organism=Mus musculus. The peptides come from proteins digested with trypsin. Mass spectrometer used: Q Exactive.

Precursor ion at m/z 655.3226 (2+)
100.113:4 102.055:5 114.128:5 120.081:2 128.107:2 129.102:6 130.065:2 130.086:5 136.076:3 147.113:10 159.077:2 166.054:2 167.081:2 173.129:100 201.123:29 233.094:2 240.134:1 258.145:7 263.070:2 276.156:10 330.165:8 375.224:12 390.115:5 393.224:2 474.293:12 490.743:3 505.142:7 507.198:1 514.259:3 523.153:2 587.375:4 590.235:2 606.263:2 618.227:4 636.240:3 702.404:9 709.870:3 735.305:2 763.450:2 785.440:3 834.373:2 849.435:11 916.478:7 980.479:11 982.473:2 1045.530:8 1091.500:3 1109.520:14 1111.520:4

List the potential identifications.
SIEMM(ox)DIVVEK
Reliability: very strong

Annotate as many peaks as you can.
- imm(E), 102.055
- y1-H2O, 129.102
- y1-NH3, 130.086
- y1, 147.113
- a2, 173.129
- b2, 201.123
- y2-H2O, 258.145
- internal M(ox)D, 263.070
- y2, 276.156
- b3, 330.165
- y3, 375.224
- y4, 474.293
- y8++, 490.743
- internal MM(ox)DI, 507.198
- internal EMM(ox)D, 523.153
- y5, 587.375
- b5-H2O, 590.235
- y6, 702.404
- y7-CH4SO, 785.440
- y7, 849.435
- y8-CH4SO, 916.478
- y8, 980.479
- y9-CH4SO, 1045.530
- y9-H2O, 1091.500
- y9, 1109.520

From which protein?
Potassium voltage-gated channel subfamily B member 1 (Kcnb1, Q03717), residues 457 to 467.

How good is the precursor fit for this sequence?
Computed m/z 655.3225, giving +0.1 ppm error.

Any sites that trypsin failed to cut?
There are none.

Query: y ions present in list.
y1, y2, y3, y4, y5, y6, y7, y8 and y9.